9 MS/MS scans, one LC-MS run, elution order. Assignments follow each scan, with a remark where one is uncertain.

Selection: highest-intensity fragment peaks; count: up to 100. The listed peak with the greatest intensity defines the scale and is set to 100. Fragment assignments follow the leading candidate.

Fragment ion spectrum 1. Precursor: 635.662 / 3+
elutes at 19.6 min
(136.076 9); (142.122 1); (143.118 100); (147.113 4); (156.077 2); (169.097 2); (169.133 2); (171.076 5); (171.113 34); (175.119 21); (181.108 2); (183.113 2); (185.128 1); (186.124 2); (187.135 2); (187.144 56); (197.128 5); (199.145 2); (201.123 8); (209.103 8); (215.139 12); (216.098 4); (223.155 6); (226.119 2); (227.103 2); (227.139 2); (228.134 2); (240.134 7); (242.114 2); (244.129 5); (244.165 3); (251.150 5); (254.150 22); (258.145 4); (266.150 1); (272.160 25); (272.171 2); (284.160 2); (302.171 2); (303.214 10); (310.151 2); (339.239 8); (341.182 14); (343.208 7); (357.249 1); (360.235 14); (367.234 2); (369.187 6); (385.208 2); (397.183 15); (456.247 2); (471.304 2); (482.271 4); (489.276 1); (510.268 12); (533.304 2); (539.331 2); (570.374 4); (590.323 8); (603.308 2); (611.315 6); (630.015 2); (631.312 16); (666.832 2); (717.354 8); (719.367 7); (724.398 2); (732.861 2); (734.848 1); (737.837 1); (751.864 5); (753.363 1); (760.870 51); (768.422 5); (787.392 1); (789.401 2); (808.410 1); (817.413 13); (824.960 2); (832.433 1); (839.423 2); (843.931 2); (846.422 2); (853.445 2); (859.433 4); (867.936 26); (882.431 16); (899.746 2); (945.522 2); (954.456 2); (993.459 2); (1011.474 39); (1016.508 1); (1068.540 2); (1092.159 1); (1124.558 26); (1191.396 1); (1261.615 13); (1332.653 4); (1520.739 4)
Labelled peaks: 143.118: a2, 187.144: internal IT-CO, 760.870: y12++, 1011.474: y7, 171.113: b2, 1124.558: y8, 867.936: y14++, 272.160: b3, 254.150: b3-H2O, 175.119: y1, 631.312: y9++, 882.431: y6, 397.183: internal STAH, 360.235: y2, 1261.615: y9, 817.413: y13++, 215.139: internal IT, 136.076: immonium Y, 590.323: y4, 209.103: internal AH, 717.354: y11++, 201.123: internal IS, 343.208: y2-NH3, 719.367: y5, 223.155: internal HI-CO, 197.128: internal IT-H2O, 251.150: internal HI, 751.864: y12-H2O++, 1520.739: y12, 1332.653: y10, 244.165: a3, 666.832: y10++, 284.160: internal TIS-H2O, 302.171: internal TIS, 310.151: internal TAH, 367.234: b4-H2O, 993.459: y7-H2O, 183.113: internal IS-H2O, 181.108: internal AH-CO, 808.410: y13-H2O++, 489.276: y3
Top hit: GITISTAHIEYETEK[+57.0215]R - moderate

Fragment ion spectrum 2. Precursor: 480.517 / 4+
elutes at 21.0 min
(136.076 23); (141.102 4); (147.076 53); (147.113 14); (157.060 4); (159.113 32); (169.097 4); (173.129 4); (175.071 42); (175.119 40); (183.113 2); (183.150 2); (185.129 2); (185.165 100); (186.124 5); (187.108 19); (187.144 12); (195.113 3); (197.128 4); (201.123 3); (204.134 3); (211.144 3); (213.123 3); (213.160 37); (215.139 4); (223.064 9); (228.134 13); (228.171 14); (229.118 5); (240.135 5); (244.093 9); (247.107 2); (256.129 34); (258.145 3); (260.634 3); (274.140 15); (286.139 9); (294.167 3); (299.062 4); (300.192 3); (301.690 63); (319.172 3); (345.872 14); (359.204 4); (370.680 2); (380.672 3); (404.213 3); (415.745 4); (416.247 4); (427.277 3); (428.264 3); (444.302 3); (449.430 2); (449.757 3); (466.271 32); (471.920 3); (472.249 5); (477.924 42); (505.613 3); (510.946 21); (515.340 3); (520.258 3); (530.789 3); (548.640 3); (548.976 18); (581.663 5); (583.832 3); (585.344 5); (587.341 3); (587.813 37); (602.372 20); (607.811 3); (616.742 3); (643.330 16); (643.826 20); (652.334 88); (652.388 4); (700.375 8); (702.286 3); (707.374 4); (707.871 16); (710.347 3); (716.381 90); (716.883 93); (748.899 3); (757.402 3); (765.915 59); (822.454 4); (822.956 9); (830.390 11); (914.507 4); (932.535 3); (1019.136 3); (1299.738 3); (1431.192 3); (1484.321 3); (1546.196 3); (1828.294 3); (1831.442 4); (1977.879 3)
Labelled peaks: 185.165: internal VI-CO, 716.883: y12++ M+1, 716.381: y12++, 652.334: y11++, 301.690: y5++, 765.915: y13++, 147.076: a2, 175.071: b2, 477.924: y12+++, 175.119: y1, 587.813: y10++, 213.160: internal VI, 256.129: b3-H2O, 466.271: y8++, 159.113: internal SV-CO, 510.946: y13+++, 643.826: y11-NH3++, 602.372: y5, 187.108: internal SV, 548.976: y14+++ M+1, 707.871: y12-NH3++, 643.330: y11-H2O++, 274.140: b3, 228.171: internal VK, 187.144: internal TL-CO, 244.093: internal EN, 822.956: y14++ M+1, 700.375: y6-NH3, 581.663: y15+++, 229.118: internal LD, 585.344: y5-NH3, 240.135: internal KE-H2O, 914.507: y8-NH3, 707.374: y12-H2O++, 157.060: b2-H2O, 197.128: internal TL-H2O, 359.204: y6++, 169.097: internal SV-H2O, 415.745: y7++, 416.247: y7++ M+1, 822.454: y14++, 215.139: internal TL, 258.145: internal KE, 548.640: y14+++, 757.402: y13-NH3++, 444.302: y3, 300.192: internal SVI, 530.789: y9++, 515.340: y4, 201.123: internal LD-CO, 428.264: internal SALR, 427.277: y3-NH3, 185.129: internal AL
Top hit: SSVIVKENETLDSALRR with an M+2 precursor - very high

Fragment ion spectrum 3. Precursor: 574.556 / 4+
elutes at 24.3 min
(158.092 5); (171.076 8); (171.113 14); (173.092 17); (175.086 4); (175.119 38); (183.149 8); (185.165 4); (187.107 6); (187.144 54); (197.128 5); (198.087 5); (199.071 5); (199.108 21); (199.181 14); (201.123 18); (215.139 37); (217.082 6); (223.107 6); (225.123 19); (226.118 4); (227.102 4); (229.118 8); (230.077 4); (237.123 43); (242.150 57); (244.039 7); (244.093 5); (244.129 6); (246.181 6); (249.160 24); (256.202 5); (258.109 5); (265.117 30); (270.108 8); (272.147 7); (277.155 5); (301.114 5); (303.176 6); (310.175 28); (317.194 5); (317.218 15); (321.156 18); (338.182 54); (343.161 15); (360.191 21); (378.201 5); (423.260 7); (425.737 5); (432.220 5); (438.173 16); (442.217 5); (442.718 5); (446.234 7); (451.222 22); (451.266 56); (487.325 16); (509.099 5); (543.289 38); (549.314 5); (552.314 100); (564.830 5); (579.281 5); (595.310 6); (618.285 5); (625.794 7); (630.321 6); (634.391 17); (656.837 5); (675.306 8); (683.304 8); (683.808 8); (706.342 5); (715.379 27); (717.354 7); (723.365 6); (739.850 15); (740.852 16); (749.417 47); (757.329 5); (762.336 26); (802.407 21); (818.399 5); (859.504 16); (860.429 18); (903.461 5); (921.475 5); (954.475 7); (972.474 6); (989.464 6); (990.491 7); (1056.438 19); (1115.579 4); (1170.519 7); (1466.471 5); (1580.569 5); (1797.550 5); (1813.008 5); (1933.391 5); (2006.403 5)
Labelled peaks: 552.314: y4, 451.266: y3, 187.144: a2, 338.182: y2, 175.119: y1, 543.289: y9-H2O++, 215.139: b2, 715.379: y5, 360.191: b3-H2O, 802.407: y6, 321.156: y2-NH3, 990.491: y8, 972.474: y8-H2O, 378.201: b3, 197.128: b2-H2O, 903.461: y7, 158.092: y1-NH3
Top hit: ITYLDKNKNTISTSYTLYR with an M+1 precursor - low; ITYLDKNKN[+0.9840]TISTSYTLYR - very low; ITYLDKN[+0.9840]KNTISTSYTLYR - very low
The 1 Da shift has two readings: isotope or deamidation.

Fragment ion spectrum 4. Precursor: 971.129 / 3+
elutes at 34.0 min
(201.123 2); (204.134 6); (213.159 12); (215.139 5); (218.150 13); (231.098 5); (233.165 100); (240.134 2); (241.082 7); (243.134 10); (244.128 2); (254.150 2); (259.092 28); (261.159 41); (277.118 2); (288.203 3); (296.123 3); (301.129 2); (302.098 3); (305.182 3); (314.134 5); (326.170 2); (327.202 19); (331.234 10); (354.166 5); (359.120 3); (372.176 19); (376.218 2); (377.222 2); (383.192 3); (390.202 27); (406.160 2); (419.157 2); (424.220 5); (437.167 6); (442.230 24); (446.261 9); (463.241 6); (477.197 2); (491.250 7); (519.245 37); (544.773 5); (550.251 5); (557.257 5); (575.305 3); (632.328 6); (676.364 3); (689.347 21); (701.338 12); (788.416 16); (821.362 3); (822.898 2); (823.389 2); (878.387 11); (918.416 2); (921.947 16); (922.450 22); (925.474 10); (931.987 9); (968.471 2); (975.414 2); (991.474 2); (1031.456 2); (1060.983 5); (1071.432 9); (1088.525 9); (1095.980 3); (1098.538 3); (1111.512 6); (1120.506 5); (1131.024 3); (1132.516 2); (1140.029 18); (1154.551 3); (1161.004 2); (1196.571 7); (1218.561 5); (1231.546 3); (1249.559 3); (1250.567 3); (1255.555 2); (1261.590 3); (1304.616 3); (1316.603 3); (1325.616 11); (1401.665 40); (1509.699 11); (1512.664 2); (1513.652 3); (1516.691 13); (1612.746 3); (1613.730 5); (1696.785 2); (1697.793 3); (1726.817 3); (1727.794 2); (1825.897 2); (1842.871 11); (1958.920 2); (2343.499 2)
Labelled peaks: 233.165: a2, 261.159: b2, 1401.665: y12, 519.245: b4, 259.092: internal EE, 390.202: b3, 442.230: internal DPTK, 922.450: y16++ M+1, 689.347: b6, 327.202: internal PTK, 372.176: internal IEE, 1140.029: y20++, 788.416: y7, 921.947: y16++, 218.150: y2, 1516.691: y13, 701.338: y12++, 1842.871: y16, 1509.699: b13, 1325.616: y23++, 331.234: y3, 925.474: y8, 243.134: internal IE, 446.261: y4, 1196.571: y21++, 491.250: a4, 241.082: internal EE-H2O, 1111.512: b19++, 632.328: b5, 463.241: y8++, 437.167: internal GTYD, 215.139: internal IE-CO, 231.098: internal EE-CO, 354.166: internal IEE-H2O, 544.773: y9++, 314.134: internal DPT, 1060.983: y18++, 1131.024: y20-H2O++, 575.305: y5, 1316.603: y23-H2O++, 359.120: internal NED, 296.123: internal DPT-H2O, 1304.616: y11, 301.129: internal YH, 201.123: y2-NH3, 822.898: y14++, 477.197: internal TYDP, 244.128: internal KD
Top hit: FIEEIGTYDPTKDPSEYHVNEDLAK with an M+1 precursor - very high

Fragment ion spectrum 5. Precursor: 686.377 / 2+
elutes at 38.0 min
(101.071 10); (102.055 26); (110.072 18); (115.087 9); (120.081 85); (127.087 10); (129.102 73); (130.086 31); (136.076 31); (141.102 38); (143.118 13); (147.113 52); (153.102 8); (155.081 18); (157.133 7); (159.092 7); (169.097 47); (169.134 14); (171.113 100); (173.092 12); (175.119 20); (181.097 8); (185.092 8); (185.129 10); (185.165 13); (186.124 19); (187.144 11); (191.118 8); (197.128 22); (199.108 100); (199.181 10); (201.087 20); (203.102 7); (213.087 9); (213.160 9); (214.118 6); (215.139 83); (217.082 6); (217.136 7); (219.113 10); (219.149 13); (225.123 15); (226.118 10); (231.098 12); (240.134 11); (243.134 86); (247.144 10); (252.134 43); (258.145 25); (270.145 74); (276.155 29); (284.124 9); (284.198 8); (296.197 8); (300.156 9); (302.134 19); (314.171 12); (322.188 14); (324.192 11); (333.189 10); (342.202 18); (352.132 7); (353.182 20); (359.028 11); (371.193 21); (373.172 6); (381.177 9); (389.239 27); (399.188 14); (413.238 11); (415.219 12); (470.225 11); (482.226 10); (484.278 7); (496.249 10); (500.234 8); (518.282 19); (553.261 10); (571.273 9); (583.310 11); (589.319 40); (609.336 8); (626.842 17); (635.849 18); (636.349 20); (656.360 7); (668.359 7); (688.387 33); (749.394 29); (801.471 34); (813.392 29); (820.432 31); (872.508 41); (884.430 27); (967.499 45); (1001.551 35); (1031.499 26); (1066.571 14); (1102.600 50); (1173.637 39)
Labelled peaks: 199.108: b2, 171.113: a2, 243.134: internal EL, 215.139: internal EL-CO, 270.145: b3, 129.102: y1-H2O, 147.113: y1, 1102.600: y10, 169.097: internal PA, 252.134: b3-H2O, 872.508: y8, 589.319: y5, 1173.637: y11, 141.102: internal PA-CO, 1001.551: y9, 801.471: y7, 688.387: y6, 130.086: y1-NH3, 276.155: y2, 389.239: y3, 102.055: immonium E, 258.145: y2-H2O, 371.193: b4, 353.182: b4-H2O, 201.087: internal EA, 636.349: y12++ M+1, 302.134: internal ATE, 518.282: y4, 155.081: internal AT-H2O, 635.849: y12++, 626.842: y12-H2O++, 225.123: internal EL-H2O, 399.188: internal PATE, 185.165: internal LV-CO, 314.171: internal EAL, 173.092: internal AT, 231.098: internal TE, 415.219: internal TEAL, 583.310: internal PATEAL, 470.225: internal PATEA, 413.238: internal EALV, 482.226: b5-H2O, 185.129: internal AL, 553.261: b6-H2O, 213.087: internal TE-H2O, 284.124: internal ATE-H2O, 213.160: internal LV, 300.156: internal VAE, 571.273: b6, 181.097: b2-H2O, 284.198: internal ALV, 500.234: b5, 157.133: internal AL-CO, 203.102: internal TE-CO, 373.172: internal ATEA
Top hit: TPATEALVAELEK - very high

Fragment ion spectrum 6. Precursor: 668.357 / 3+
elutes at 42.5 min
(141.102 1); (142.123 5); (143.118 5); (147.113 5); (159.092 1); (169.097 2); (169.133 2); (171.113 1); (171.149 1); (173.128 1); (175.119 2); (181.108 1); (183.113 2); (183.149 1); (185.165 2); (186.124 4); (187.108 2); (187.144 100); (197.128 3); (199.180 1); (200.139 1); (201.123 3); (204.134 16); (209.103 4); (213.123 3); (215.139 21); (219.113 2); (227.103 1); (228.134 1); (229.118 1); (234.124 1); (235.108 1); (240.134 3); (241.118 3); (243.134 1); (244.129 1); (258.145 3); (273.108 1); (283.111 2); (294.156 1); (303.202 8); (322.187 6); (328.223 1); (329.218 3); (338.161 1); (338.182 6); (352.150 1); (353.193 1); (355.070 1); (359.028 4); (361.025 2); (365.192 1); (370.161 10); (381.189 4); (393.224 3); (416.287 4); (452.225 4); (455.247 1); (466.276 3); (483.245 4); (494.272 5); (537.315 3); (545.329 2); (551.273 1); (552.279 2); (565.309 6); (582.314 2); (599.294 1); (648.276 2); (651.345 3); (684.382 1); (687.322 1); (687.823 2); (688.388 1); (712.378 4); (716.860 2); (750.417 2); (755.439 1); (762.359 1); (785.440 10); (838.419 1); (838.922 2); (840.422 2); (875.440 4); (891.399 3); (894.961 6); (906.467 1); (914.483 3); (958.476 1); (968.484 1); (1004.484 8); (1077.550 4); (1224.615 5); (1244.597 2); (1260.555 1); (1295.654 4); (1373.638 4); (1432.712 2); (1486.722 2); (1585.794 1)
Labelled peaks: 187.144: a2, 215.139: b2, 204.134: y2, 370.161: internal EPE[+14.0157], 785.440: y7, 303.202: y3, 894.961: y16++, 1224.615: y10, 147.113: y1, 209.103: internal HA, 483.245: internal PE[+14.0157]EL, 1295.654: y11, 186.124: y2-H2O, 381.189: internal SGVH, 1077.550: y9, 416.287: y4, 241.118: internal PE[+14.0157], 201.123: internal LS, 240.134: internal LSG-H2O, 197.128: b2-H2O, 213.123: internal PE[+14.0157]-CO, 393.224: y7++, 914.483: y8, 258.145: internal LSG, 716.860: y12++, 582.314: internal PE[+14.0157]ELV, 187.108: y2-NH3, 219.113: internal AF, 545.329: y5, 838.922: y15++ M+1, 1432.712: y12, 183.113: internal LS-H2O, 838.419: y15++, 181.108: internal HA-CO, 294.156: internal GVH, 365.192: internal GVHA, 273.108: internal E[+14.0157]E, 244.129: internal SGV, 173.128: internal LS-CO, 688.388: y6, 352.150: internal EPE[+14.0157]-H2O, 328.223: b3, 227.103: internal EP, 243.134: internal EL
Top hit: TILSGVHAFYEPE[+14.0157]ELVGK - high; TILSGVHAFYEPEE[+14.0157]LVGK - very low
Same sequence; the site is what is uncertain.

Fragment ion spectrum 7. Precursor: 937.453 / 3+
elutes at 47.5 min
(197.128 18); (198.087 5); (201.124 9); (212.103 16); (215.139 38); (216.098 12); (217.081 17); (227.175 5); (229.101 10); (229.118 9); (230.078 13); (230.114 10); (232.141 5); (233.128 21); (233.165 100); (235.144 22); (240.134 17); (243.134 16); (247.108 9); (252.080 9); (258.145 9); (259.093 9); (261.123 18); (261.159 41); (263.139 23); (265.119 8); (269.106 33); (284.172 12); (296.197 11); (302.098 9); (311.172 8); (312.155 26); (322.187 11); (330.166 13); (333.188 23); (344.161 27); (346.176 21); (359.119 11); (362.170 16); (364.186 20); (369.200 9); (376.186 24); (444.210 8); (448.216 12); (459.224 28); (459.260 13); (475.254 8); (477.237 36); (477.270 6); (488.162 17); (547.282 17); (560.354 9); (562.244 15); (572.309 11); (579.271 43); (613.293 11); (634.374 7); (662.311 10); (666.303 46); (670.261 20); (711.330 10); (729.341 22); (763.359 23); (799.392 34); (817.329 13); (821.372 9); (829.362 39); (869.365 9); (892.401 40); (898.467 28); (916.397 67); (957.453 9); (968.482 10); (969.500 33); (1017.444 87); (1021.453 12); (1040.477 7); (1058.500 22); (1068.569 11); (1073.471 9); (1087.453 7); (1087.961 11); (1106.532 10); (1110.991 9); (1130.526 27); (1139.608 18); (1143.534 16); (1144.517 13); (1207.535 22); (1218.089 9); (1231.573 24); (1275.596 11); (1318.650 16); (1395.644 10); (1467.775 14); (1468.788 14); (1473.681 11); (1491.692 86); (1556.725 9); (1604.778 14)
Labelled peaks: 233.165: a2, 1017.444: y8, 1491.692: y12, 916.397: y7, 666.303: y5, 579.271: y4, 261.159: b2, 829.362: y6, 477.237: b4, 459.224: b4-H2O, 1130.526: y9, 344.161: internal PYT-H2O, 312.155: internal IDT-H2O, 376.186: b3, 1231.573: y10, 488.162: internal NDEE, 362.170: internal PYT, 1318.650: b11, 562.244: y4-NH3, 1604.778: y13, 330.166: internal IDT, 572.309: b5-H2O, 1473.681: y12-H2O, 322.187: y2, 359.119: internal NDE, 444.210: internal DTIN, 475.254: internal LPYT
Top hit: FIDTINDEEKLPYTLTSYSPC[+57.0215]FR with an M+1 precursor - high; FIDTIN[+0.9840]DEEKLPYTLTSYSPC[+57.0215]FR - very low
The 1 Da shift has two readings: isotope or deamidation.

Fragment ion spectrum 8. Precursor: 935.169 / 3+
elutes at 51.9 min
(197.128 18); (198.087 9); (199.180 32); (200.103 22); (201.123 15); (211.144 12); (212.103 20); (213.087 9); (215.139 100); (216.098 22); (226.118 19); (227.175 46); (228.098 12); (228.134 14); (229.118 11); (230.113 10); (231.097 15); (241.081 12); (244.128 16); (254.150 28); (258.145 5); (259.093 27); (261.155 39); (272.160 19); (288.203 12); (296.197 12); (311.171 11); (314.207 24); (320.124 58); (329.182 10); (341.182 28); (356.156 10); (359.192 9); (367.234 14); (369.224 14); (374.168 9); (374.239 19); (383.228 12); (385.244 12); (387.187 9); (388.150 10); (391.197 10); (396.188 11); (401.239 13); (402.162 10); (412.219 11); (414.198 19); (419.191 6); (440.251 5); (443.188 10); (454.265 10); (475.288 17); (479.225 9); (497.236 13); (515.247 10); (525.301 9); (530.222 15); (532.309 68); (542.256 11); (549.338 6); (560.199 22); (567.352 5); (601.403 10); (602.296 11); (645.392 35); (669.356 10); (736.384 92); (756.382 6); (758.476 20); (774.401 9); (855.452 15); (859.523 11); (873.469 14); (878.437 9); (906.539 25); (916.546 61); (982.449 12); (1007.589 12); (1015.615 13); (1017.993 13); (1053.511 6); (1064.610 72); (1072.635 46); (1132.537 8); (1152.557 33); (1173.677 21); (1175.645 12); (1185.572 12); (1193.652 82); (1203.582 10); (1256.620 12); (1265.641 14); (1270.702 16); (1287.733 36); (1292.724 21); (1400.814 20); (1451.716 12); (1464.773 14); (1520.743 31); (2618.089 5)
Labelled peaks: 215.139: b2, 532.309: y5, 916.546: y9, 1072.635: y11, 261.155: y2, 1287.733: y13, 645.392: y6, 254.150: internal GTL-H2O, 314.207: b3, 200.103: internal GAA, 1173.677: y12, 758.476: y7, 1400.814: y14, 374.239: y3, 272.160: internal GTL, 197.128: b2-H2O, 475.288: y4, 1270.702: y13-NH3, 244.128: y2-NH3, 855.452: b9-H2O, 873.469: b9, 1015.615: y10, 401.239: b4, 1256.620: b14-H2O, 1185.572: b13-H2O, 296.197: b3-H2O, 383.228: b4-H2O, 385.244: internal GTLI, 311.171: internal LNT-H2O, 859.523: y8, 1203.582: b13, 669.356: b7-H2O, 329.182: internal LNT, 374.168: internal SGTQ, 774.401: b8, 1132.537: b12, 756.382: b8-H2O, 440.251: b5-H2O, 258.145: y5-NH3++
Top hit: TLVSGTQSVSDGAAQLNTGVGTLIGTLNK with an M+1 precursor - very high

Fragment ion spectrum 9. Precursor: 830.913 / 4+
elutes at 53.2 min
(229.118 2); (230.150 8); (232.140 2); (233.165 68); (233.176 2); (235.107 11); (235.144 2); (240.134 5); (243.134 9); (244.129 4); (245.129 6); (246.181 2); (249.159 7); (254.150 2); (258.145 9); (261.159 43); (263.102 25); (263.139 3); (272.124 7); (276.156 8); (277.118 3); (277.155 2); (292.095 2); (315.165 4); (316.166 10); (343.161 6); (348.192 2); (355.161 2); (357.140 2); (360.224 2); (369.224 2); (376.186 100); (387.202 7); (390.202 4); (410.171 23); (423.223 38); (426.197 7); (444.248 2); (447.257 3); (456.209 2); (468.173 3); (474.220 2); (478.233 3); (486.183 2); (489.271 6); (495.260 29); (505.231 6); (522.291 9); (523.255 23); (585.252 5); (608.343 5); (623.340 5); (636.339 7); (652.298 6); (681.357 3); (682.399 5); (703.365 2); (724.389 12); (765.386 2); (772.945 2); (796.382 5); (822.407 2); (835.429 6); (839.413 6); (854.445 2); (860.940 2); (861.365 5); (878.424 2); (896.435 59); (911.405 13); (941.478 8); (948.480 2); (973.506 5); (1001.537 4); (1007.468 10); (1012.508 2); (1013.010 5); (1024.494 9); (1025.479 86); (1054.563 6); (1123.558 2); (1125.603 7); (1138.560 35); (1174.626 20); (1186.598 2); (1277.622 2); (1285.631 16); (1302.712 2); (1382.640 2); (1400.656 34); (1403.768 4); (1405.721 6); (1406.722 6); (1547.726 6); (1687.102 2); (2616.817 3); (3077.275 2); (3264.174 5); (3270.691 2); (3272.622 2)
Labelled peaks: 911.405: y8, 1007.468: y9-NH3, 258.145: b5++, 1024.494: y9, 230.150: b2, 1406.722: b12 M+1, 1405.721: b12, 796.382: y7, 681.357: y6, 447.257: y4, 703.365: b12++, 360.224: y3, 860.940: b15++, 1123.558: y10, 456.209: y8++, 246.181: y2
Top hit: TKIDGKEEEIYVPFAAISGM[+15.9949]VLDDSFSNVK with an M+2 precursor - high

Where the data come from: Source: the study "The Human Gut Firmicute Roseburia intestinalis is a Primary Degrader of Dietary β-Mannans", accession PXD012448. The sample material stems from Roseburia intestinalis L1-82. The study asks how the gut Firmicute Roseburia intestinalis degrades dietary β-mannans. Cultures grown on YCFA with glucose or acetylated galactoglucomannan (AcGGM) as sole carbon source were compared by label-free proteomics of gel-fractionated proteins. Experimental condition: strain: L1-82; genome: PRJNA30005; medium: YCFA with 0.5% acetylated galactoglucomannan; time: mid-exponential phase. Enzyme used for proteolysis: trypsin. Fragmentation by HCD; spectra measured on Q Exactive.